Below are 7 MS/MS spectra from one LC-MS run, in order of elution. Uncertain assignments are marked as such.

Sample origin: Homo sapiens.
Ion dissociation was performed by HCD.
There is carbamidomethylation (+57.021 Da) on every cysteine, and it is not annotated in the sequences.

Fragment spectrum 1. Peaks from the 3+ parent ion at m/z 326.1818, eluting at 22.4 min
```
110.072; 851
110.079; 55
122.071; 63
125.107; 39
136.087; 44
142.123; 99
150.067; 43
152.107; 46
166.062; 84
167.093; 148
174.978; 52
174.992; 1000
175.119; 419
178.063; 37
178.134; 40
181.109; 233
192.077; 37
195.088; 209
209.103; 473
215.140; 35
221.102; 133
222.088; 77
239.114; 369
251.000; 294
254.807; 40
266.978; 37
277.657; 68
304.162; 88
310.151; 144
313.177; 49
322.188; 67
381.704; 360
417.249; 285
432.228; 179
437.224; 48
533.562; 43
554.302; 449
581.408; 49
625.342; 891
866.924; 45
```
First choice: LTHAHLER - 99%
What each peak is:
110.072	immonium H
175.119	y1
181.109	int HA-CO
209.103	int HA
215.140	b2
221.102	int TH-H2O
239.114	int TH
254.807	y6+++
277.657	y4++
304.162	y2
310.151	int THA
313.177	y5++
322.188	int AHL
381.704	y6++
417.249	y3
432.228	y7++
554.302	y4
625.342	y5

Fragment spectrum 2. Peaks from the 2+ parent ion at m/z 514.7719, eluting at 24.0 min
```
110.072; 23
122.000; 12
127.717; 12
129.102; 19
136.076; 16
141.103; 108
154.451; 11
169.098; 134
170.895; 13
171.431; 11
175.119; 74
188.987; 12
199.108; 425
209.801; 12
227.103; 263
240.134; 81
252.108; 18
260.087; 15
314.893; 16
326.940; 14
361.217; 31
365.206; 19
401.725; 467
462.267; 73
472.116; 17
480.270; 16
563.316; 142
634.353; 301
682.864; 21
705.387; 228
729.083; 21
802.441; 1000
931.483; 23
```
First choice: PEPAATTVSR - 99%
What each peak is:
141.103	int PA-CO
169.098	int PA
175.119	y1
199.108	a2
227.103	b2
240.134	int PAA
361.217	y3
401.725	y8++
462.267	y4
563.316	y5
634.353	y6
705.387	y7
802.441	y8
931.483	y9

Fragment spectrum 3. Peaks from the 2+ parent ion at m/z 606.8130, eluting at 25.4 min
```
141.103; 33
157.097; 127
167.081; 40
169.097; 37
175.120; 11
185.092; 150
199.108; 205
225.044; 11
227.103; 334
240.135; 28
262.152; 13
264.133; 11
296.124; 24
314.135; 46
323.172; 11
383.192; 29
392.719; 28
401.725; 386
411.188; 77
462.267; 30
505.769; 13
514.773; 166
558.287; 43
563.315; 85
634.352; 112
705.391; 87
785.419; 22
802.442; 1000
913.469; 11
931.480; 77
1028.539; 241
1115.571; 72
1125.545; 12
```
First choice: PSPEPAATTVSR - 99%
What each peak is:
141.103	int PA-CO
157.097	a2
167.081	b2-H2O
169.097	int PA
175.120	y1
185.092	b2
199.108	int PE-CO
227.103	int PE
240.135	int PAA
262.152	y2
264.133	b3-H2O
296.124	int SPE-H2O
314.135	int SPE
383.192	a4
392.719	y8-H2O++
401.725	y8++
411.188	b4
462.267	y4
505.769	y10-H2O++
514.773	y10++
558.287	y11++
563.315	y5
634.352	y6
705.391	y7
785.419	y8-NH3
802.442	y8
913.469	y9-H2O
931.480	y9
1028.539	y10
1115.571	y11

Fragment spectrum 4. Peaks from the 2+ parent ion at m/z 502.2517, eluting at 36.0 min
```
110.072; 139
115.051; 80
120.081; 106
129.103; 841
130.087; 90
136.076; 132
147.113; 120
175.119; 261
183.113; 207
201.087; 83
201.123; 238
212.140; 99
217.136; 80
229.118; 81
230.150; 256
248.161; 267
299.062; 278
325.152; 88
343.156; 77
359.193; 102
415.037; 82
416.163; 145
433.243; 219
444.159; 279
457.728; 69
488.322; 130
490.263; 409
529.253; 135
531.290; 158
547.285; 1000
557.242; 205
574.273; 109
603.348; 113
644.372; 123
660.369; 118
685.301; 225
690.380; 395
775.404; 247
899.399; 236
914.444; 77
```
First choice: Q(deam)VDIGGGQTK - 75%; alternatively QVDIGGGQTK via the M+1 peak - 15%
What each peak is for the leading candidate:
129.103	y1-H2O
130.087	y1-NH3
147.113	y1
201.123	a2
229.118	b2
230.150	y2-H2O
248.161	y2
359.193	y3-NH3
433.243	y4
490.263	y5
547.285	y6
660.369	y7

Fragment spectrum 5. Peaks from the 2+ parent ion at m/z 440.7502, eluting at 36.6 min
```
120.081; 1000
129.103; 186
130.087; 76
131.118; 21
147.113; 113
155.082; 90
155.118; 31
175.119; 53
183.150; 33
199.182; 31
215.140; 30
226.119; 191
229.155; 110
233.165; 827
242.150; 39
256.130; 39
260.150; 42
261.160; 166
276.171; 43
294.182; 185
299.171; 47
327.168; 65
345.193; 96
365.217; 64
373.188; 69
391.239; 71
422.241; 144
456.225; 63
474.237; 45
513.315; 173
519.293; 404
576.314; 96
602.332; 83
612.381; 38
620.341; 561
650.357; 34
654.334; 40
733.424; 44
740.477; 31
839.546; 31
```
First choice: FITPGAFK - 99%
What each peak is:
120.081	immonium F
129.103	y1-H2O
130.087	y1-NH3
147.113	y1
155.082	int PG
215.140	int IT
226.119	int PGA
233.165	a2
256.130	int TPG
260.150	y5++
261.160	b2
276.171	y2-H2O
294.182	y2
327.168	int TPGA
365.217	y3
373.188	int PGAF
422.241	y4
519.293	y5
602.332	y6-H2O
620.341	y6
733.424	y7

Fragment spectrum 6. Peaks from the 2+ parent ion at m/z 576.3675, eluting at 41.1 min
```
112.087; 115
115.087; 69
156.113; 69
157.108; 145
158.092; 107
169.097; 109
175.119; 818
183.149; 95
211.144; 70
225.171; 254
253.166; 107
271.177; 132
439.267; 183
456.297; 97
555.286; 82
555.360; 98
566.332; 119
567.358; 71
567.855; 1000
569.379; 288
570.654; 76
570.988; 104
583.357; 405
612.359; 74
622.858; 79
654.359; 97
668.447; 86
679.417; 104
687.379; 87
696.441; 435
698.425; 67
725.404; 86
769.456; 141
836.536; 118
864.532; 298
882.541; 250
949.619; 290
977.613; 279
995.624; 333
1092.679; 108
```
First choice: RLLAELPALR - 99%
What each peak is:
112.087	immonium R-NH3
157.108	y1-H2O
158.092	y1-NH3
169.097	int PA
175.119	y1
183.149	int LP-CO
211.144	int LP
253.166	b2-NH3
271.177	y2-NH3
439.267	y4-NH3
456.297	y4
555.360	a5
566.332	b5-NH3
567.358	parent-H2O++
567.855	parent-NH3++
569.379	y5
583.357	b5
668.447	a6
679.417	b6-NH3
696.441	b6
698.425	y6
769.456	y7
836.536	a8
864.532	b8
882.541	y8
949.619	a9
977.613	b9
995.624	y9

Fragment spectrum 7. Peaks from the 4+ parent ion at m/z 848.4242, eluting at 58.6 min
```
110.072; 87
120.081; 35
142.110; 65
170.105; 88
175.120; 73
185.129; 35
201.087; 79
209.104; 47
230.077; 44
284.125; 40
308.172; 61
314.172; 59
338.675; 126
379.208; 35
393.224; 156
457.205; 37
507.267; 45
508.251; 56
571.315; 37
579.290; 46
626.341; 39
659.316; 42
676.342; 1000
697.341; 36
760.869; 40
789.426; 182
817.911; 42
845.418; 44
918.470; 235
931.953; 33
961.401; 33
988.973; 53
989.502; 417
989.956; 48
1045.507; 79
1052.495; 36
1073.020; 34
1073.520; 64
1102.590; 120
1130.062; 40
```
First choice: (carb)-VHAGAFGDCGVLEHLLLNDNLLAELPADAFR - 90%
What each peak is:
110.072	immonium H
120.081	immonium F
175.120	y1
185.129	int LA
201.087	int AE
209.104	int HA
230.077	int ND
284.125	int PAD
314.172	int LAE
338.675	y6++
393.224	y3
457.205	int LNDN
508.251	y4
579.290	y5
659.316	y6-NH3
676.342	y6
789.426	y7
918.470	y8
989.502	y9
1102.590	y10